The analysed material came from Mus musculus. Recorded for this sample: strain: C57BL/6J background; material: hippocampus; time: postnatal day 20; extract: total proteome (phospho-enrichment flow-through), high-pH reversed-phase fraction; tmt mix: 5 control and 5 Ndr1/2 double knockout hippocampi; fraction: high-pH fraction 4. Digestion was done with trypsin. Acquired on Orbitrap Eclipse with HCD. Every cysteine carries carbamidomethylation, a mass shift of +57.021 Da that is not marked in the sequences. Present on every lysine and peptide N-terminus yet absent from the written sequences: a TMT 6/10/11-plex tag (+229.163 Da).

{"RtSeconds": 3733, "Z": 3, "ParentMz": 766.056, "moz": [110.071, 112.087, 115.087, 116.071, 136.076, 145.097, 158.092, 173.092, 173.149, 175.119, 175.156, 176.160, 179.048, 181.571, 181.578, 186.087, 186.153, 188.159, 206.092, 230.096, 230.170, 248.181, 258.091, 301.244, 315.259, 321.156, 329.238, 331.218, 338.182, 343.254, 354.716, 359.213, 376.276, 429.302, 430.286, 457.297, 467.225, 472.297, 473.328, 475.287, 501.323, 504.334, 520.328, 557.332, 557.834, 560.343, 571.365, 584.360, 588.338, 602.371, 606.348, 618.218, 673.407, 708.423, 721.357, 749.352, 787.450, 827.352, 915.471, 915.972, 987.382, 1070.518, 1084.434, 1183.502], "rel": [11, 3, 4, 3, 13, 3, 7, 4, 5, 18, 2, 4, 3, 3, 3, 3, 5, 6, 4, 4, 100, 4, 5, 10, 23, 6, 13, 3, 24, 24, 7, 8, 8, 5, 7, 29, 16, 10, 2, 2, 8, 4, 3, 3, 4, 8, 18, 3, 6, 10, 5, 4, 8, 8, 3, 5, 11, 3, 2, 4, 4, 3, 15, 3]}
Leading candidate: VTATANLGRVPCGTSDEYR
Posterior probability: 0.99
PTMs: only the fixed ones
Source protein: AP-3 complex subunit beta-2 (Ap3b2, Q9JME5)
Residues: 1015-1033
Taxon: Mus musculus
Observed mass: 2295.146 Da
Stretches of unproven order: L7-R9, G13-D16
What each peak is:
112.087 → imm R-NH3
136.076 → imm Y
158.092 → y1-NH3
175.119 → y1
230.170 → cleaved tag
301.244 → a1
321.156 → y2-NH3
329.238 → b1
338.182 → y2
430.286 → b2
467.225 → y3
473.328 → a3
501.323 → b3
557.332 → b9^2
557.834 → b9^2 M+1
584.360 → b4-H2O
602.371 → b4
618.218 → int(PCGTSD)
673.407 → b5
787.450 → b6
827.352 → y7
915.471 → b16^2
915.972 → b16^2 M+1
987.382 → y8
1084.434 → y9
1183.502 → y10